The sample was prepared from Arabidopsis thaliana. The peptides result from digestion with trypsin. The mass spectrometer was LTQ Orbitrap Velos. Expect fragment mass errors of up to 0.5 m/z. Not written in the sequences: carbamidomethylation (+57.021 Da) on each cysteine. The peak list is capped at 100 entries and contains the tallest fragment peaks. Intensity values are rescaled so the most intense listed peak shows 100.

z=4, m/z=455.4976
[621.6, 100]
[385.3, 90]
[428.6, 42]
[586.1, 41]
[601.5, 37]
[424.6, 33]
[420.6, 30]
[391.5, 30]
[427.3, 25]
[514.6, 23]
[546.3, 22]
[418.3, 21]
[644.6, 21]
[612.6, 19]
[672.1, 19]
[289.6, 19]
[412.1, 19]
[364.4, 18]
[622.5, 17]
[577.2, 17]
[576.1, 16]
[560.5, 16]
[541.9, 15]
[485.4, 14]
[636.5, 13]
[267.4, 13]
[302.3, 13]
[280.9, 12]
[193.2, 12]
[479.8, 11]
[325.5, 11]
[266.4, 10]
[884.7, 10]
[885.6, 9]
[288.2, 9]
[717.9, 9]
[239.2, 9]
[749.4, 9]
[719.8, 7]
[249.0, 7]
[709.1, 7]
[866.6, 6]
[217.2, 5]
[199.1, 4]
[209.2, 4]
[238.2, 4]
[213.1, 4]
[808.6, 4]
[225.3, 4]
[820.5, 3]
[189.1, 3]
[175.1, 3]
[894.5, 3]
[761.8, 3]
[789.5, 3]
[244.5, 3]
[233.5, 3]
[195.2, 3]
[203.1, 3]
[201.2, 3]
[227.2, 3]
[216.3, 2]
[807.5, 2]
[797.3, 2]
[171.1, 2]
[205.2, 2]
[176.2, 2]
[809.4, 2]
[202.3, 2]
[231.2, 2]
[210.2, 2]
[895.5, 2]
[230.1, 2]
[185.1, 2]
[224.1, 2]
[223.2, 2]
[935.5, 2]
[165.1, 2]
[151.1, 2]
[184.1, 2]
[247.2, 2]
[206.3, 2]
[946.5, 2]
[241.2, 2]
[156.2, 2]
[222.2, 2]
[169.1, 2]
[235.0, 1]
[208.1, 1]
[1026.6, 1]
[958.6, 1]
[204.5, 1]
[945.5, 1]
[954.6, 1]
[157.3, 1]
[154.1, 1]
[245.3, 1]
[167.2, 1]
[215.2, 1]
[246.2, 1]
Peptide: PEHLTAASKPSVSEPLR
Confidence in the match: 99%
Modifications: none | Chemical formula: C79H131N23O26 | Calculated monoisotopic mass: 1817.9636 Da | Precursor error: -1.2 ppm | Explained intensity: 46% | Cleavages seen: 11 of 16 | Neutral mass: 1817.961 Da | Order not fixed by the main ion series: P1-E2, A7-S8, P10-V12, L16-R17
Assigned peaks: 288.2: y2 | 385.3: y3 | 193.2: y3++ | 514.6: y4 | 601.5: y5 | 884.7: y8 | 586.1: y11++ | 621.6: y12++ | 672.1: y13++ | 797.3: y15++ | 227.2: b2 | 364.4: b3 | 239.2: b4++ | 325.5: b6++ | 807.5: b8 | 717.9: b14++ | 577.2: y11-H2O++ | 612.6: y12-H2O++ | 644.6: b13-H2O++ | 560.5: b11++ or b5-H2O